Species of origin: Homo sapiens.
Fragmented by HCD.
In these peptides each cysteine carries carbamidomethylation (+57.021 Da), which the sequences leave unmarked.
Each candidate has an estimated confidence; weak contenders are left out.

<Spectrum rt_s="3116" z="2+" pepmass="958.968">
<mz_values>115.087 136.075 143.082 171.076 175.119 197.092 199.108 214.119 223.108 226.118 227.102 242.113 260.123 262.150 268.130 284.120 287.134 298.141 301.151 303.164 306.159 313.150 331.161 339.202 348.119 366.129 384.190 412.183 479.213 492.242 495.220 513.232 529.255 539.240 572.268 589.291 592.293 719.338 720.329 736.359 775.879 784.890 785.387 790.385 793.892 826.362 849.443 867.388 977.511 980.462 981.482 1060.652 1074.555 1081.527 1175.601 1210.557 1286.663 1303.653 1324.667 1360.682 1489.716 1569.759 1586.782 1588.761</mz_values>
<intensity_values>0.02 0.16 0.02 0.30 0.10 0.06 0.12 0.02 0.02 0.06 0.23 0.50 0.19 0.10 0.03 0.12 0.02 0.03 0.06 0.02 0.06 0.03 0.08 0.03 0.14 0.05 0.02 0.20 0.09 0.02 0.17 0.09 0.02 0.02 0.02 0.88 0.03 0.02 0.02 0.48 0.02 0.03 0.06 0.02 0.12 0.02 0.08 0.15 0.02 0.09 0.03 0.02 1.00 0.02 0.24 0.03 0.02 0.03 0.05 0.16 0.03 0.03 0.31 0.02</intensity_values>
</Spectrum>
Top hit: STAAPEGQTPQIFPWMR (confidence 0.99)
Bond coverage: 14 of 16
From protein: Homeobox protein Hox-B5 (HOXB5, P09067)
Residues: 165-181
Neutral mass: 1915.921 Da
Fragment matches:
1074.555 y8
589.291 y4
242.113 b3-18
736.359 y5
1586.782 y13
171.076 b2-18
1175.601 y9
227.102 internal-PE
412.183 internal-PEGQ
260.123 b3
1360.682 y11
793.892 y13(2+)
199.108 internal-TP
175.119 y1
513.232 internal-PEGQT
849.443 y6
331.161 b4
226.118 internal-PQ
306.159 y2
313.150 b4-18
1303.653 y10
784.890 y13-18(2+)
1569.759 y13-17
1489.716 y12
298.141 internal-APE
339.202 internal-PQI
977.511 y7
115.087 internal-AA-28
287.134 internal-GQT
572.268 y4-17
303.164 a4
384.190 internal-GQTP
539.240 b6-18
492.242 y3
719.338 y5-17
826.362 b9-17
143.082 internal-AA